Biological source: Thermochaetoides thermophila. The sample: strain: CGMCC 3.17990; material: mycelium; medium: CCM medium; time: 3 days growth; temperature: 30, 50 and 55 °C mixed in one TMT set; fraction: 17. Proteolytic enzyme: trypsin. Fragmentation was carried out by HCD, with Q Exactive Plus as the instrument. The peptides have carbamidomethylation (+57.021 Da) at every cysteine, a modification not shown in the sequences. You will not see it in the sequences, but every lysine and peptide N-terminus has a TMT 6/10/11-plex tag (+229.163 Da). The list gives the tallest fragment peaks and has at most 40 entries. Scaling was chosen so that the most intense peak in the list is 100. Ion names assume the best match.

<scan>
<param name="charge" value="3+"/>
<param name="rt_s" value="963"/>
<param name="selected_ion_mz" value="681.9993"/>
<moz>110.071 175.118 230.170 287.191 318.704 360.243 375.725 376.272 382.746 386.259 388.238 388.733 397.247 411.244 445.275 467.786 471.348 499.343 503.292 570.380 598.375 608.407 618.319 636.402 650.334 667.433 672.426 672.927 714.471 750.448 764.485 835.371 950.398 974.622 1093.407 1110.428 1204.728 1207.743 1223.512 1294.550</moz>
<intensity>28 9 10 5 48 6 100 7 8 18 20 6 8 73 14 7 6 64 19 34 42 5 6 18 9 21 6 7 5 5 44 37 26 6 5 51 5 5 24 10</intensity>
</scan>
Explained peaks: 110.071 (H immonium) | 175.118 (y1) | 230.170 (whole tag) | 287.191 (b1) | 318.704 (b4^2) | 375.725 (b5^2) | 386.259 (b2) | 411.244 (b6^2) | 467.786 (b7^2) | 471.348 (a3) | 499.343 (b3) | 503.292 (y4) | 608.407 (a4) | 618.319 (y5) | 636.402 (b4) | 750.448 (b5) | 835.371 (y7) | 950.398 (y8) | 1093.407 (y9-NH3) | 1110.428 (y9) | 1223.512 (y10) | 1294.550 (y11)
Proposed peptide: GVIHNALCDGCDNTIR, 99%
Mods: only the fixed ones
Matched intensity: 69%
Cleavages seen: 12 of 15
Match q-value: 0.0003
Observed mass: 2042.976 Da
Stretches of unproven order: G10-C11, N13-I15
Probably mixed in: GTPLPPPPK (2+), giving 376.272 (y1) | 388.238 (b2) | 570.380 (y3) | 598.375 (b4) | 667.433 (y4) | 764.485 (y5) | 974.622 (y7)